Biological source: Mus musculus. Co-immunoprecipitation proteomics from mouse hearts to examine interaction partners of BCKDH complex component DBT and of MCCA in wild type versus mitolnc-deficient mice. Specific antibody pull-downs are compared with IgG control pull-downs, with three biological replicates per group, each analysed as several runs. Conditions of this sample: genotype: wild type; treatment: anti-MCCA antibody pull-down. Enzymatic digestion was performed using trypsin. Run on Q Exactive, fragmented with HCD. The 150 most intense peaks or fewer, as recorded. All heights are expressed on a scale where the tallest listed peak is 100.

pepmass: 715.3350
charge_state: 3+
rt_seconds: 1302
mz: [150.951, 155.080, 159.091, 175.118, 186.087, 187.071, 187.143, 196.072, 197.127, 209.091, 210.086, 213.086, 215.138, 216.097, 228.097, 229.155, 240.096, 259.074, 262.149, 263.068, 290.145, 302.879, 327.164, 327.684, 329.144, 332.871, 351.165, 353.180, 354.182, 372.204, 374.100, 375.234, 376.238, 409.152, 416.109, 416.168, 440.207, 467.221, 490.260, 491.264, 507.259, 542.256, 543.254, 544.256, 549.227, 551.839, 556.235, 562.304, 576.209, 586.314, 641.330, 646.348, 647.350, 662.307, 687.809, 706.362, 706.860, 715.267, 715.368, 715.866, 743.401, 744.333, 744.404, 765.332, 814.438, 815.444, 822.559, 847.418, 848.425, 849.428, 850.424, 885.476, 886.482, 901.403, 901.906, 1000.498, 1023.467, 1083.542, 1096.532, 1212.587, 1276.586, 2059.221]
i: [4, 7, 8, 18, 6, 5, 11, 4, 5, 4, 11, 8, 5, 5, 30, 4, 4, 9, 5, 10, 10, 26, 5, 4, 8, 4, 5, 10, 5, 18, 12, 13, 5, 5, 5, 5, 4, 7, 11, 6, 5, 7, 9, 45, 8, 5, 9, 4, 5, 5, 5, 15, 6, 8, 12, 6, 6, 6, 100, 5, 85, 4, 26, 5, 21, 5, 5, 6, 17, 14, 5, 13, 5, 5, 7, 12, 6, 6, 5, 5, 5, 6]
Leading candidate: [Acetyl]-GQVGGDVNVEM[Oxidation]DAAPGVDLSR, 0.85 / other, 0.15
Precursor error: -0.9 ppm; Intensity explained: 39%; Backbone bonds with an ion: 13 of 20
Fragment matches:
mz,ion
175.118,y1
262.149,y2
375.234,y3
490.260,y4
646.348,y6
743.401,y7
372.204,y7^2+
814.438,y8
885.476,y9
1000.498,y10
1276.586,y12
228.097,b2
327.164,b3
556.235,b6
1083.542,y11-64
1212.587,y12-64
210.086,b2-18
329.144,int DVN
376.238,y3 isotope
491.264,y4 isotope
647.350,y6 isotope
744.404,y7 isotope
815.444,y8 isotope
886.482,y9 isotope